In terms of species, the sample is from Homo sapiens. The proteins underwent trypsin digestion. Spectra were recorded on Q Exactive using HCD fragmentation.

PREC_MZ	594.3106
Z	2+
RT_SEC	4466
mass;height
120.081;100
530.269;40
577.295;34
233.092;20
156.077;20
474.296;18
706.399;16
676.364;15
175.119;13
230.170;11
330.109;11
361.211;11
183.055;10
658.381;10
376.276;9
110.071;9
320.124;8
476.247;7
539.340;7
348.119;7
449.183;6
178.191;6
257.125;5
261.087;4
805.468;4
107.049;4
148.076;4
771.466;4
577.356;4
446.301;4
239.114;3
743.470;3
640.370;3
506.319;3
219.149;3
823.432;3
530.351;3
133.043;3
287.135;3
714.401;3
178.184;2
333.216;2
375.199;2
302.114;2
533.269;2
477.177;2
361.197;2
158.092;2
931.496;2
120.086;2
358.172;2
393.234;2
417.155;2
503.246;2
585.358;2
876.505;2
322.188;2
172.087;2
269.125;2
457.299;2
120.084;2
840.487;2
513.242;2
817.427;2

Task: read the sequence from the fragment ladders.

In neutral form, the 2+ precursor at m/z 594.3106 has a mass of 1186.607 Da.

For the y series, read from the C-terminus and start from water plus a proton (19.018):
y1 156.077: +137.059 = H
y2 257.125: +101.048 = T
y3 417.155: +160.030 = C(+57.02)
Delta (MH+ - last y): 770.46 = unidentified residues

b ions in order from the N-terminus, measured from a proton (1.007):
b1 361.211: +360.204 = M with the terminal +229.16
b2 474.296: +113.085 = L/I
b4 658.381: +184.085 = maybe P + S; order not shown
b5 771.466: +113.085 = L/I
b6 931.496: +160.030 = C(+57.02)
From the final b ion to the whole peptide (MH+ minus water): 238.11 = maybe H + T; order not shown

What the steps support is [+229.1629]-ML[gap 184.085]LC[+57.0215]TH; they leave the rest open. Mass does not tell L from I, so L stands for either.

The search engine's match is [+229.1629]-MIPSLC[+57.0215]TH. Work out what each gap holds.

184.085 = PS (calculated 184.085)
Its calculated mass is 1186.604 Da, and the precursor gives 1186.607.

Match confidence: near certain, 99%
Assigned peaks:
156.077,y(1) +H
257.125,y(2) +T
417.155,y(3) +C[+57.0215]
361.211,b(1) +[+229.1629]-M
474.296,b(2) +I
658.381,b(4) +PS
771.466,b(5) +L
931.496,b(6) +C[+57.0215]
239.114,y(2)-H2O
640.370,b(4)-H2O
333.216,a(1)
446.301,a(2)
743.470,a(5)
110.071,imm. H
133.043,imm. C(cam)
230.170,tag ion